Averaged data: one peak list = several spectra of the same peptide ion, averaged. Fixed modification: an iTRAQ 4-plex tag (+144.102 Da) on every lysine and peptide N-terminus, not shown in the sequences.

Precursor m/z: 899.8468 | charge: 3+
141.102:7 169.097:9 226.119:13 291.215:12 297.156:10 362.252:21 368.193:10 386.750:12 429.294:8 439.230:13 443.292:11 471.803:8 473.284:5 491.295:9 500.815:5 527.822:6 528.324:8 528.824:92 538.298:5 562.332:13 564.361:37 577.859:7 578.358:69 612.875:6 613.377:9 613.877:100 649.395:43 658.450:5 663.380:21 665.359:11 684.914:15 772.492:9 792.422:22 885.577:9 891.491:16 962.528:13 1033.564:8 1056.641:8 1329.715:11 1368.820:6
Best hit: KLQNIGGGVAAAPAGAAAVETAEAK
P(correct): 0.99
PTMs: only the fixed ones | Monoisotopic mass: 2696.5186 Da | Cleavages seen: 18 of 24 | Organism: Plasmodium falciparum | Order not fixed by the main ion series: K1-Q3, P13-A16
Peak labels: 291.215 (y1); 362.252 (y2); 491.295 (y3); 562.332 (y4); 663.380 (y5); 792.422 (y6); 891.491 (y7); 962.528 (y8); 1033.564 (y9); 1329.715 (y13); 665.359 (y13^2); 658.450 (b3); 772.492 (b4); 386.750 (b4^2); 885.577 (b5); 443.292 (b5^2); 471.803 (b6^2); 1056.641 (b8); 528.824 (b8^2); 578.358 (b9^2); 613.877 (b10^2); 649.395 (b11^2); 1368.820 (b12); 684.914 (b12^2); 473.284 (y3-18); 141.102 (int. AP-28); 169.097 (int. AP); 226.119 (int. PAG); 297.156 (int. APAG); 368.193 (int. PAGAA); 439.230 (int. PAGAAA)

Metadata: The sample was prepared from Plasmodium falciparum. Fragmentation was carried out by HCD.